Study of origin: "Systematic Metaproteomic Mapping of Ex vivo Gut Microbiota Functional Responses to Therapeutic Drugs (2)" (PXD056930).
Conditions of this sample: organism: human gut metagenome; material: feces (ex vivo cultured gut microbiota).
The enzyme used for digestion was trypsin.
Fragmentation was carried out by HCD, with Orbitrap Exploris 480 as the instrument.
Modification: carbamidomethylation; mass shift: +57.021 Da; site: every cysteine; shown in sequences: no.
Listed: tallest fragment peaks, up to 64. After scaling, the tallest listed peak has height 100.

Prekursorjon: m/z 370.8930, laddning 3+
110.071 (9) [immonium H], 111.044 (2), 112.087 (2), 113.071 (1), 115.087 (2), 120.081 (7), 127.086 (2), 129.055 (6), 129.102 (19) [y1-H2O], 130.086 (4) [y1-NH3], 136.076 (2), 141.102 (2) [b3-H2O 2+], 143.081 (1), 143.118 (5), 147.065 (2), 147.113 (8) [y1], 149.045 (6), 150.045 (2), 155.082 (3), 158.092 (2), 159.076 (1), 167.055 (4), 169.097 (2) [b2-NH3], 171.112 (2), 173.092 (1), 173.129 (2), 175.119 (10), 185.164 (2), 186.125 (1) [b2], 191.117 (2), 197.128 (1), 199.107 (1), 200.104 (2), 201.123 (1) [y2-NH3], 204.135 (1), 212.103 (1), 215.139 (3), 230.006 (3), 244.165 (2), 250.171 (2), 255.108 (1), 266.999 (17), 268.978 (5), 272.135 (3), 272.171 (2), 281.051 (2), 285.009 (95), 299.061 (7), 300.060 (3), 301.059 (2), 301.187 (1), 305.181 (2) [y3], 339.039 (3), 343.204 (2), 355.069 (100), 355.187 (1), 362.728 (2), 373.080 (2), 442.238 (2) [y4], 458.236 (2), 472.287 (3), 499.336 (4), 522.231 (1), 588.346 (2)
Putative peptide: KGIVTAVHSAK
Confidence in the match: 90%
Other candidates: nothing close
PTMs: none; Calculated mass: 1109.6557 Da; Precursor mass error: +1.3 ppm; Backbone bonds with an ion: 4 of 10; Precursor neutral mass: 1109.657 Da; Residues the ladder does not order: K1-G2, I3-V7, S9-A10